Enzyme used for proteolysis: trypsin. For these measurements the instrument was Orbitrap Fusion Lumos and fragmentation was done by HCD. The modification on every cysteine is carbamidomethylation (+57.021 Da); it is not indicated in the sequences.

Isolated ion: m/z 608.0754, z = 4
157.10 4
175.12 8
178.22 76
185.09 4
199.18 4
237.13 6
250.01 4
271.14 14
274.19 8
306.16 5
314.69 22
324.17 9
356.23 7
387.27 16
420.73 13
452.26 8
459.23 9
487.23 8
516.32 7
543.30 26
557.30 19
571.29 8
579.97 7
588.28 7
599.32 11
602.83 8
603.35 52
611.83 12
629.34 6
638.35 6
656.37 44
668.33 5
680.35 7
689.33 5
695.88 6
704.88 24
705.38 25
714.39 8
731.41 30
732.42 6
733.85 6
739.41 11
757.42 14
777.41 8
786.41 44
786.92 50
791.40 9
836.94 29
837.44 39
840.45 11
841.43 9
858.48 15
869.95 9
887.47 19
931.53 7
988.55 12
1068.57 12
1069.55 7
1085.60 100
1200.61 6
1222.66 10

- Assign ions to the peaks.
  * 175.12 = y1
* 274.19 = y2
* 387.27 = y3
* 516.32 = y4
* 603.35 = y5
* 731.41 = y6
* 931.53 = y8
* 988.55 = y9
* 1085.60 = y10
* 543.30 = y10^2+
* 1222.66 = y11
* 611.83 = y11^2+
* 704.88 = y13^2+
* 786.41 = y14^2+
* 836.94 = y15^2+
* 887.47 = y16^2+
* 356.23 = b2
* 557.30 = b5
* 656.37 = b6
* 757.42 = b7
* 858.48 = b8
* 714.39 = y6-17
* 1068.57 = y10-17
* 602.83 = y11-18^2+
* 695.88 = y13-18^2+
* 777.41 = y14-18^2+
* 739.41 = b7-18
* 840.45 = b8-18
* 841.43 = b8-17
* 420.73 = b8-18^2+
* 791.40 = b15-18^2+
* 1069.55 = b20-18^2+
* 157.10 = internal GV
* 306.16 = internal SVH-18
* 324.17 = internal SVH
* 487.23 = internal YSVH
* 705.38 = y13^2+ iso1
* 786.92 = y14^2+ iso1
* 837.44 = y15^2+ iso1

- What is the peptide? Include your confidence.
  LK[GG]GSGVTTYSVHPGTVQSELVR
Confidence in the match: 99%

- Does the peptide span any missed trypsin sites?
  No.

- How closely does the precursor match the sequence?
  +0.6 ppm, based on a calculated m/z of 608.0750.

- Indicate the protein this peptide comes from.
  Retinol dehydrogenase 11 (RDH11, Q8TC12), residues 220 to 241.

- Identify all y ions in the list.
  y1, y2, y3, y4, y5, y6, y8, y9, y10, y11, y13, y14, y15 and y16.